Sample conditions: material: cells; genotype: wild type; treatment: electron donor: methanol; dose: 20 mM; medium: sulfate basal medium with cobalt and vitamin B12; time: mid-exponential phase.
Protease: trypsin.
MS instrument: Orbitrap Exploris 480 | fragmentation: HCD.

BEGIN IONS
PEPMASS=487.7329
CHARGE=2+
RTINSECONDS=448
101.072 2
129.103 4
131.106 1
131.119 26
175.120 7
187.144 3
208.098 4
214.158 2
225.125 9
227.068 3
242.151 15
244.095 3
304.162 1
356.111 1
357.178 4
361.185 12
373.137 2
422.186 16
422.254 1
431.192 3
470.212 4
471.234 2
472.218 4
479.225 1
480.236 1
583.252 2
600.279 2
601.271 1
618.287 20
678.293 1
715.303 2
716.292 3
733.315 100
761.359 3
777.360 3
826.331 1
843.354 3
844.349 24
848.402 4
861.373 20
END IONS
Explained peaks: 175.120 (y1 +R), 304.162 (y2 +E), 361.185 (y3 +G), 618.287 (y5 +EQ), 733.315 (y6 +D), 861.373 (y7 +Q), 431.192 (y7++), 242.151 (b2 +LQ), 357.178 (b3 +D), 471.234 (y4-H2O), 472.218 (y4-NH3), 600.279 (y5-H2O), 715.303 (y6-H2O), 716.292 (y6-NH3), 844.349 (y7-NH3), 422.186 (y7-H2O++), 225.125 (b2-NH3), 214.158 (a2), 244.095 (int. QD), 373.137 (int. QDE), 101.072 (Imm-Q)
Top hit: LQDEQGER (confidence 0.99)
PTMs: none; Formula: C38H63N13O17; Mass error: +4.9 ppm; Backbone bonds with an ion: 6 of 7; Source protein: PBS lyase (C3Y92_05185, A0A4P6HI03); Neutral mass: 973.451 Da